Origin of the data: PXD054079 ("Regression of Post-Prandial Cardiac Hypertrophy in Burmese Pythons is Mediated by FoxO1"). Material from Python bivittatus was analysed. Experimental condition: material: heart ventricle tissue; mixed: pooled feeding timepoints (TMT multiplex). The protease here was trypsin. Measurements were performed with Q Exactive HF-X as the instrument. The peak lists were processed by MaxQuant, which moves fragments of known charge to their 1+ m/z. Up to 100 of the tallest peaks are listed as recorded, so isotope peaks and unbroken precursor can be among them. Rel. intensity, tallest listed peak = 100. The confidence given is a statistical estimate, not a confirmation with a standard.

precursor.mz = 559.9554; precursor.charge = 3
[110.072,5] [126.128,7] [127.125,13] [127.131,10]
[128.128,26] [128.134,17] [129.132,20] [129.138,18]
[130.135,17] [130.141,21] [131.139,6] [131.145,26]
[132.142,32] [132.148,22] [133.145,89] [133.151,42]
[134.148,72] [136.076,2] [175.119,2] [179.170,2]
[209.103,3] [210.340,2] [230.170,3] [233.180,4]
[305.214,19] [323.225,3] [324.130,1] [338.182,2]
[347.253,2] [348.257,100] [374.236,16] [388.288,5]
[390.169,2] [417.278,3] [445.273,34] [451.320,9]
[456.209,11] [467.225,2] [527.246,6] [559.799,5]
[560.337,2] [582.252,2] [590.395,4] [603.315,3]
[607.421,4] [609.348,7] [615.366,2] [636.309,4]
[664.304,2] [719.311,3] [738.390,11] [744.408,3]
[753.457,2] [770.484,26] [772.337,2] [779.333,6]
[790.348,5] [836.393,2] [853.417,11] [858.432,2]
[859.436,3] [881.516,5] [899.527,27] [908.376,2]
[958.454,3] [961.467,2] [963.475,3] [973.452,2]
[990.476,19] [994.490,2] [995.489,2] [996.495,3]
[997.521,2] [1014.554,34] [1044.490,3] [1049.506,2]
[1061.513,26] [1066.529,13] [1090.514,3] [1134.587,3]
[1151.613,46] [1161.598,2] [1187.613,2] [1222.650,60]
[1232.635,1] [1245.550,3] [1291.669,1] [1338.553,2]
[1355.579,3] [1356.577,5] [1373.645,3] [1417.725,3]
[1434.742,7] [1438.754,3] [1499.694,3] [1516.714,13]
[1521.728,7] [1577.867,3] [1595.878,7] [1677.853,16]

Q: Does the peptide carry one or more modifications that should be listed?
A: Yes. Modification(s): a TMTpro tag on the N-terminus, trioxidation on C1 and a TMTpro tag on K8.

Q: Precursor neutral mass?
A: 1676.844 Da, calculated as (m/z − 1.00728) × 3.

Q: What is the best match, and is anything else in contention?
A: (+304.21)-C(+47.98)AHDEYRK(+304.21) (high)

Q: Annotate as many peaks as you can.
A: 110.072 -> Imm-H; 126.128 -> tag reporter; 127.125 -> tag reporter; 127.131 -> tag reporter; 128.128 -> tag reporter; 128.134 -> tag reporter; 129.132 -> tag reporter; 129.138 -> tag reporter; 130.135 -> tag reporter; 130.141 -> tag reporter; 131.139 -> tag reporter; 131.145 -> tag reporter; 132.142 -> tag reporter; 132.148 -> tag reporter; 133.145 -> tag reporter; 133.151 -> tag reporter; 134.148 -> tag reporter; 136.076 -> Imm-Y; 305.214 -> whole tag; 324.130 -> AHD internal; 390.169 -> b4^2; 451.320 -> y1; 456.209 -> b1; 527.246 -> b2; 590.395 -> y2-NH3; 603.315 -> y7-NH3^2; 607.421 -> y2; 636.309 -> a3; 664.304 -> b3; 753.457 -> y3-NH3; 770.484 -> y3; 779.333 -> b4; 881.516 -> y4-H2O; 899.527 -> y4; 908.376 -> b5; 997.521 -> y5-NH3; 1014.554 -> y5; 1134.587 -> y6-NH3; 1151.613 -> y6; 1222.650 -> y7; 1677.853 -> prec

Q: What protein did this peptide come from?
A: Ovotransferrin-like isoform X1 (LOC103064616, A0A9F2WCU5), residues 601 to 608 (shared; other genes: 1).

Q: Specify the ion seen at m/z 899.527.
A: The peak at m/z 899.527 is the ion y4, which here means the last 4 residues (EYRK), charge 1+.